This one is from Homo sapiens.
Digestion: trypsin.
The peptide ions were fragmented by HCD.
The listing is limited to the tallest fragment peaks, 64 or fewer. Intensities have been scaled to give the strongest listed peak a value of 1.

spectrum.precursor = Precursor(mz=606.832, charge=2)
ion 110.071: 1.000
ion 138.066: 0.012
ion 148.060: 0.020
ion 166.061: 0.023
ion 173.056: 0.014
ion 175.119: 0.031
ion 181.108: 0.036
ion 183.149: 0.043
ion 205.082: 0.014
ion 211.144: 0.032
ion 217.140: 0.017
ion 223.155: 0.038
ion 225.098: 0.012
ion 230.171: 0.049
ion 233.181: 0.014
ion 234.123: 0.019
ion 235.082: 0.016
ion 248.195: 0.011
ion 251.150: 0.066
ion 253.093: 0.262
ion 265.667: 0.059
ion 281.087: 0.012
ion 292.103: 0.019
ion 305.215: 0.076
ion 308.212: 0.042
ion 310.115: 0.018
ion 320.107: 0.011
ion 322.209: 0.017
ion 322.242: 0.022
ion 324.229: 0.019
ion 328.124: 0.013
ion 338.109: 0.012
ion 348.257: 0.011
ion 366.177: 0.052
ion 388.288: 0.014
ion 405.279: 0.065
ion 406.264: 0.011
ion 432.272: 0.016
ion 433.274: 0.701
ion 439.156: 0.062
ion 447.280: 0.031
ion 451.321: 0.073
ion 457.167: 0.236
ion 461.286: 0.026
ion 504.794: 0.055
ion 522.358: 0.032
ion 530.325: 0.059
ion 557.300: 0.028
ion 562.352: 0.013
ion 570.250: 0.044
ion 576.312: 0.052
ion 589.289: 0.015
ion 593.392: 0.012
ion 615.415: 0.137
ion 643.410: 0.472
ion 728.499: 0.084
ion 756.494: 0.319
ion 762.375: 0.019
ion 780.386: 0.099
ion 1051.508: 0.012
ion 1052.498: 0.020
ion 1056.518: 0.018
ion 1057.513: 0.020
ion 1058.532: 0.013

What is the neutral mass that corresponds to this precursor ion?
Subtract 1.00728 from the m/z and multiply the result by 2: 1211.649 Da.

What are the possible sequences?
{"[TMTpro]-QPLLHDGE": "very strong"}

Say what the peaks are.
m/z 110.07: imm H
m/z 433.27: b(1)
m/z 643.41: b(3)
m/z 756.49: b(4)
m/z 253.09: internal-HD
m/z 457.17: y(4)
m/z 615.42: a(3)
m/z 780.39: y(7)
m/z 728.50: a(4)
m/z 305.22: intact tag
m/z 251.15: internal-LH
m/z 405.28: a(1)
m/z 439.16: y(4)-H2O
m/z 530.33: b(2)
m/z 504.79: b(6)²⁺
m/z 366.18: internal-LHD
m/z 576.31: internal-PLLHD
m/z 570.25: y(5)
m/z 183.15: internal-PL-CO
m/z 223.16: internal-LH-CO
m/z 211.14: internal-PL
m/z 447.28: b(5)²⁺
m/z 461.29: internal-PLLH
m/z 148.06: y(1)
m/z 762.38: y(7)-H2O
m/z 324.23: internal-PLL
m/z 310.12: internal-HDG
m/z 173.06: internal-DG
m/z 205.08: y(2)
m/z 225.10: internal-HD-CO
m/z 320.11: y(3)

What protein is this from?
Lysosomal membrane ascorbate-dependent ferrireductase CYB561A3 (CYB561A3, Q8NBI2), residues 235 to 242.

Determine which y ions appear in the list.
y1, y2, y3, y4, y5 and y7.

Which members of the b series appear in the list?
b1, b2, b3, b4, b5 and b6.

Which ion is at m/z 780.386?
m/z 780.386 = y(7); the last 7 residues (PLLHDGE), charge 1+.